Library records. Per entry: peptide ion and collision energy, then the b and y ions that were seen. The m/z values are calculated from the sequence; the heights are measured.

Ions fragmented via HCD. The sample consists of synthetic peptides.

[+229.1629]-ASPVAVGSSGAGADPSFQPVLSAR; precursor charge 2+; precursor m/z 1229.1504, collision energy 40
175.119	7	y1
246.156	2	y2
301.207	18	b1
333.188	3	y3
388.239	25	b2
446.272	3	y4
485.292	2	b3
584.361	21	b4
642.393	10	y6
655.398	25	b5
754.466	9	b6
770.452	2	y7
811.488	3	b7
898.520	2	b8
917.520	2	y8
985.552	1	b9
1004.552	1	y9
1042.573	2	b10
1101.605	100	y10
1113.610	2	b11
1170.632	2	b12
1216.632	1	y11
1241.669	1	b13
1344.691	1	y13
1356.696	6	b14
1472.749	2	y15
1559.781	1	y16
1646.813	1	y17
1703.835	4	y18
1802.903	2	y19
1873.940	1	y20

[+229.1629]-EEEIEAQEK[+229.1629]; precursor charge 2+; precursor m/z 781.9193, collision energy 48
359.213	55	b1
376.276	31	y1
488.255	62	b2
505.318	14	y2
617.298	100	b3
633.377	7	y3
704.414	8	y4
730.382	23	b4
833.457	5	y5
859.425	33	b5
930.462	10	b6
1058.520	4	b7

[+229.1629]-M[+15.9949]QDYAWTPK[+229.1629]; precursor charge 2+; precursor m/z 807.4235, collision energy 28
376.276	8	y1
377.206	11	b1
473.328	100	y2
505.264	4	b2
555.295	1	y7^2+
574.376	23	y3
620.291	21	b3
760.456	14	y4
783.354	7	b4
831.493	9	y5
854.392	10	b5
994.556	17	y6
1040.471	7	b6
1109.583	3	y7
1141.519	10	b7
1237.641	3	y8

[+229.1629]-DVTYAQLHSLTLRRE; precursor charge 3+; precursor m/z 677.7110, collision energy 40
148.060	9	y1
304.162	25	y2
345.197	61	b1
437.759	4	y7^2+
444.266	33	b2
506.288	17	y8^2+
545.313	76	b3
562.830	8	y9^2+
579.311	9	b8^2+
622.827	11	b9^2+
626.860	6	y10^2+
662.378	5	y11^2+
708.377	100	b4
743.910	7	y12^2+
779.414	90	b5
786.435	7	b12^2+
787.478	5	y6
843.968	12	y14^2+
864.486	11	b13^2+
874.510	24	y7
907.472	78	b6
1011.569	9	y8
1020.556	25	b7

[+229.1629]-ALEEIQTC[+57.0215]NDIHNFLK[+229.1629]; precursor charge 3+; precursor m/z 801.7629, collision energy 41
301.207	30	b1
376.276	57	y1
414.291	19	b2
444.269	7	y5^2+
489.360	33	y2
543.334	36	b3
636.428	32	y3
672.377	100	b4
750.471	40	y4
785.461	43	b5
827.409	1	b12^2+
884.430	1	b13^2+
887.530	16	y5
913.519	27	b6
1000.614	2	y6
1014.567	7	b7
1174.598	1	b8
1288.641	1	b9
1403.667	10	b10
1516.751	1	b11

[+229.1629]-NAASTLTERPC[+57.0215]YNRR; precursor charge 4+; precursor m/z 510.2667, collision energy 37
175.119	78	y1
341.175	10	y7^3+
344.213	33	b1
415.250	100	b2
417.872	11	y9^3+
433.208	12	y6^2+
445.263	4	y3
455.567	12	y10^3+
486.287	71	b3
489.249	18	y11^3+
511.259	9	y7^2+
518.260	9	y12^3+
573.319	49	b4
575.780	10	y8^2+
587.325	4	b9^2+
621.983	5	b14^3+
626.304	40	y9^2+
682.846	20	y10^2+
715.867	8	b11^2+
733.370	18	y11^2+
768.357	28	y5
776.886	18	y12^2+
787.451	5	b6
797.398	4	b12^2+
812.405	11	y13^2+
847.923	6	y14^2+
854.420	6	b13^2+

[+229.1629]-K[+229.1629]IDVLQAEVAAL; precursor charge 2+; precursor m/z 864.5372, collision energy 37
132.102	3	y1
203.139	4	y2
274.176	1	y3
578.379	70	b6^2+
587.428	5	b1
613.897	56	b7^2+
678.419	100	b8^2+
700.512	2	b2
727.953	18	b9^2+
763.471	5	b10^2+
815.539	11	b3
914.608	6	b4
1027.692	8	b5
1155.750	4	b6
1226.787	2	b7
1355.830	3	b8

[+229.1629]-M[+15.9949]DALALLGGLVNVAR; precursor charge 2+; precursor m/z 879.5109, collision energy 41
175.119	100	y1
246.156	19	y2
345.224	15	y3
377.206	8	b1
459.267	16	y4
492.233	21	b2
558.336	14	y5
563.270	13	b3
671.420	6	y6
676.354	13	b4
728.441	14	y7
747.391	25	b5
785.463	50	y8
860.475	18	b6
898.547	39	y9
973.559	3	b7
1011.631	35	y10
1030.580	2	b8
1082.668	48	y11
1087.602	8	b9
1195.752	25	y12
1200.686	1	b10
1266.789	63	y13
1381.816	26	y14

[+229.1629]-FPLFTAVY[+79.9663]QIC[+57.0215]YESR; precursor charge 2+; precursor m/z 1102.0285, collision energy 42
175.119	32	y1
262.151	45	y2
377.239	100	b1
391.194	12	y3
474.291	18	b2
554.257	12	y4
587.375	26	b3
714.288	19	y5
734.444	14	b4
827.372	9	y6
835.492	13	b5
906.529	19	b6
955.430	6	y7
1005.597	8	b7
1198.460	5	y8
1297.528	5	y9
1368.565	6	y10
1469.613	6	y11